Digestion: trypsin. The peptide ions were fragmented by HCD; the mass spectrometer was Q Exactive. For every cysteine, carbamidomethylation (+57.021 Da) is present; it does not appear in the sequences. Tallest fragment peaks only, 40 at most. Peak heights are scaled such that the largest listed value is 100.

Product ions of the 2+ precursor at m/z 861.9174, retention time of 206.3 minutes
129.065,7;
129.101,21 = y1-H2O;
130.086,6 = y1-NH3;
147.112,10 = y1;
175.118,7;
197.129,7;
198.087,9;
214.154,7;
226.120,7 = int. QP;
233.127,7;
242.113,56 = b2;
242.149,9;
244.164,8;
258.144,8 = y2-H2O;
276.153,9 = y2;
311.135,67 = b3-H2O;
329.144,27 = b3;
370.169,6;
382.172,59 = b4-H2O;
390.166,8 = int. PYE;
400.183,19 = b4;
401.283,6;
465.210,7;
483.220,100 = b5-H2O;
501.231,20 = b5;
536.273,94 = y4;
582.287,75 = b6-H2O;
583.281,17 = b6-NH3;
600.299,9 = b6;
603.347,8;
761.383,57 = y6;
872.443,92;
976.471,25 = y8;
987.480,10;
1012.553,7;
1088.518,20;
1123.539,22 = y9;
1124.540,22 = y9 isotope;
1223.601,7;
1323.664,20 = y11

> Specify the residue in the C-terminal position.
The residue is lysine (K).

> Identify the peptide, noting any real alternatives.
[+42.0106]-AQSATVFSQPQPYEK
Match confidence: almost certain

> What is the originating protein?
Uncharacterized protein (TRIADDRAFT_63887, B3RVZ6, Trichoplax adhaerens), residues 2 to 16.